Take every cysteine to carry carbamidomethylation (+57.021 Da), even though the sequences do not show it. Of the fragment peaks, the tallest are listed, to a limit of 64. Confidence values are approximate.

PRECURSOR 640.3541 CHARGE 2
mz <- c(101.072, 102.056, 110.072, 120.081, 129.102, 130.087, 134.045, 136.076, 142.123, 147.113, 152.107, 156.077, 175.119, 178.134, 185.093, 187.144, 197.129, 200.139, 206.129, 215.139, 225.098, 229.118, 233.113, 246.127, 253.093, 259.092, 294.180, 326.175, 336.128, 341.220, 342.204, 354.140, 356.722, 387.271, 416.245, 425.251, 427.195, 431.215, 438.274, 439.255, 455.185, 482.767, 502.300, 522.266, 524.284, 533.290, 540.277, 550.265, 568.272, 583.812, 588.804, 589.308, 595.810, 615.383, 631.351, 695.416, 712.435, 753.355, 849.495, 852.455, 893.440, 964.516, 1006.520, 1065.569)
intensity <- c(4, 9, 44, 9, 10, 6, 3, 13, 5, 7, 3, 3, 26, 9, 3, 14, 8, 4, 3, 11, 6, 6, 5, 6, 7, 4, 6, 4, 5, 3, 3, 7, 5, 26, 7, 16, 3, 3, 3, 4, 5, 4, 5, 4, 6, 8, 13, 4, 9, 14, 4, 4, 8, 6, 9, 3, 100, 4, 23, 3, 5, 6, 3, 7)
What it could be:
#1 LTTDHPIDLVR [99%]
Modified residues: none | Elemental formula: C56H94N16O18 | Monoisotopic mass: 1278.6932 Da | Bonds covered: 10 of 10 | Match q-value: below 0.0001 | Observed mass: 1278.694 Da | Residues the ladder does not order: none
Fragment assignments: {"712.44": "y6+", "110.07": "Imm-H", "175.12": "y1+", "387.27": "y3+", "849.50": "y7+", "425.25": "y7++", "583.81": "y10++", "187.14": "a2+", "540.28": "a5+", "215.14": "b2+", "568.27": "b5+", "631.35": "p-H2O++", "533.29": "y9++", "197.13": "b2-H2O+", "253.09": "int(DH)", "1065.57": "y9+", "416.25": "y7-H2O++", "354.14": "int(TDH)", "615.38": "y5+", "225.10": "int(DH-CO)", "229.12": "int(ID)", "964.52": "y8+", "524.28": "y9-H2O++", "893.44": "b8+", "455.19": "int(TTDH)", "502.30": "y4+", "336.13": "int(TDH-H2O)", "356.72": "y6++", "439.26": "int(PIDL)", "482.77": "y8++", "550.27": "b5-H2O+", "695.42": "y6-NH3+", "431.22": "b4+", "342.20": "int(IDL)", "1006.52": "b9+"}

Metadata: Digestion of the proteins employed trypsin. Precursors were fragmented using HCD; instrument: Q Exactive HF.